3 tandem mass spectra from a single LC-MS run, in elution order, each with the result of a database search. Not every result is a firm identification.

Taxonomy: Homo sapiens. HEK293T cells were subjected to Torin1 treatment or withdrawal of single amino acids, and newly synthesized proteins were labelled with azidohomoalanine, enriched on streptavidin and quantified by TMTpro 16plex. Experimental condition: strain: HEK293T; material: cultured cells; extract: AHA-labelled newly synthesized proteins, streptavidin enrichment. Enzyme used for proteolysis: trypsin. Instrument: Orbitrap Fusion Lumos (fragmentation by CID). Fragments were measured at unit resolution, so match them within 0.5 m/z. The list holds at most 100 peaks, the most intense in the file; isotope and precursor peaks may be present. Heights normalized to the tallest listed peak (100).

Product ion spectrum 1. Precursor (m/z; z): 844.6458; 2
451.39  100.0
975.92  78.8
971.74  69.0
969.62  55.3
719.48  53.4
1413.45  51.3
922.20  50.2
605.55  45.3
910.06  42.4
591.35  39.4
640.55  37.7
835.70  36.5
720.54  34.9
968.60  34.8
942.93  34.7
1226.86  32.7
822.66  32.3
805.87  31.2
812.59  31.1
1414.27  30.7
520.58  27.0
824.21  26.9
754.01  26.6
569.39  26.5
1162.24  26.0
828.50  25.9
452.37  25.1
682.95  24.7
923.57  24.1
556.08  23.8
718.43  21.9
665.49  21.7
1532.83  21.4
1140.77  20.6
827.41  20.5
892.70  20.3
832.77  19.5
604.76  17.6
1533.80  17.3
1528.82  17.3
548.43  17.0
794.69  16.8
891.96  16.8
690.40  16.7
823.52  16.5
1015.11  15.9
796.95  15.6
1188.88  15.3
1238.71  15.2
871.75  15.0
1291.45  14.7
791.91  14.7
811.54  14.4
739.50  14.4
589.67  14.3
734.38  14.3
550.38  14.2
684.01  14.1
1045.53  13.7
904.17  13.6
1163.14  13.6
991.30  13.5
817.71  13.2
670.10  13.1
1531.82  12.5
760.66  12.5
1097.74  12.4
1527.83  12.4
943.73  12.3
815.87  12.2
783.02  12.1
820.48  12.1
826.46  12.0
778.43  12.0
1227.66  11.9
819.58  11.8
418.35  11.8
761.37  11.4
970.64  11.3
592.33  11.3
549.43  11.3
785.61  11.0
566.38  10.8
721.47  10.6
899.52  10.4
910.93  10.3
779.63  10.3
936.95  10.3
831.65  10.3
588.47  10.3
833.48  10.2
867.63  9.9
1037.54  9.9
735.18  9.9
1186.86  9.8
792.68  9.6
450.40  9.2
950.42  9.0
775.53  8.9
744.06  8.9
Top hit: unassigned

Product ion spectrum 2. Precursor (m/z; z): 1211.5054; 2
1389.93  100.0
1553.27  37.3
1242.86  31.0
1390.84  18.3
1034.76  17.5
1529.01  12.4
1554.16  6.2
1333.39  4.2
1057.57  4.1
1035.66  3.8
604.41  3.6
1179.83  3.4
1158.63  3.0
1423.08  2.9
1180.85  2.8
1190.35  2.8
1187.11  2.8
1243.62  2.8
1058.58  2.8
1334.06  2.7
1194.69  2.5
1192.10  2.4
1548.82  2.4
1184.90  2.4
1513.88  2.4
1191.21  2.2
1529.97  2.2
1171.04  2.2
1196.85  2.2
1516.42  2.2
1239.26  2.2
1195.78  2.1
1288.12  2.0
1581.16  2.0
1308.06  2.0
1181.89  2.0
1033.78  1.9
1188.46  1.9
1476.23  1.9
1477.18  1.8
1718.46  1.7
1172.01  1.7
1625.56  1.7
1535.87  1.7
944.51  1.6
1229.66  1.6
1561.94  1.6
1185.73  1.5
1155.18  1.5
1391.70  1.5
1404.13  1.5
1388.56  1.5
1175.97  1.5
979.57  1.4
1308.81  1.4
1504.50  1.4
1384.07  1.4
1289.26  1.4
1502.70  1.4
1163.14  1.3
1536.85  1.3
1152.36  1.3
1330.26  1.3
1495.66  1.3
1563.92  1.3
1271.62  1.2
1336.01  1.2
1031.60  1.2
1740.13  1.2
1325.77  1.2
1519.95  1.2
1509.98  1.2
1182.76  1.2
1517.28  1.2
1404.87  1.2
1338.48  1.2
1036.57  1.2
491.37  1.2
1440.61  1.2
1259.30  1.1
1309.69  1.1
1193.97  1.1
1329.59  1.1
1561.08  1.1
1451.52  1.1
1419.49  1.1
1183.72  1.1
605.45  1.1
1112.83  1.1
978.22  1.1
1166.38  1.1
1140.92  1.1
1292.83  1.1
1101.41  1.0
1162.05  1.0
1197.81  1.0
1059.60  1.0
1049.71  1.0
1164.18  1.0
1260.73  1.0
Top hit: no reliable match

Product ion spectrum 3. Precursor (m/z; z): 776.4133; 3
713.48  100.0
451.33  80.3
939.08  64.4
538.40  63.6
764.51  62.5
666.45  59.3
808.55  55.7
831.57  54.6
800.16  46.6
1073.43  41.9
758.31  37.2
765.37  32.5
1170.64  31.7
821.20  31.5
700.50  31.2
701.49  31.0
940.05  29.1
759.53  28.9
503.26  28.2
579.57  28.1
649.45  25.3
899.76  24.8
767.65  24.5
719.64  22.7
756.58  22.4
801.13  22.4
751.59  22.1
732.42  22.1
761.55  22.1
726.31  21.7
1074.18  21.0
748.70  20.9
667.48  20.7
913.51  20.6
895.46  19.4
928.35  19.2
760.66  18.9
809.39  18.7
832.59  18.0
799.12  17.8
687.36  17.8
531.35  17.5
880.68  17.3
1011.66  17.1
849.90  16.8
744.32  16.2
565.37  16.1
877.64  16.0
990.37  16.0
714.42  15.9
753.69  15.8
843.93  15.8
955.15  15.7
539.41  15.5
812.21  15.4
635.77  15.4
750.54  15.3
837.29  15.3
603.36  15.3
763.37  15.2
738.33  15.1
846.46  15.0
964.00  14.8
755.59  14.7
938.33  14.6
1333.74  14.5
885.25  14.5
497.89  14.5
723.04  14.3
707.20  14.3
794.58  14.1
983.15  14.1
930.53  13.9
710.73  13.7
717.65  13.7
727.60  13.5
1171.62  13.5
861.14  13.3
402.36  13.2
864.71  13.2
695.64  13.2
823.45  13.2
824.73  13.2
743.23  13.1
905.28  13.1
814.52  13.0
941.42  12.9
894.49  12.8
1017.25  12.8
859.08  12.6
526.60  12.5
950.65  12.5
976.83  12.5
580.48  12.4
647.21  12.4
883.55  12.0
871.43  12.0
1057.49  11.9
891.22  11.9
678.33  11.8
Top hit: no peptide assigned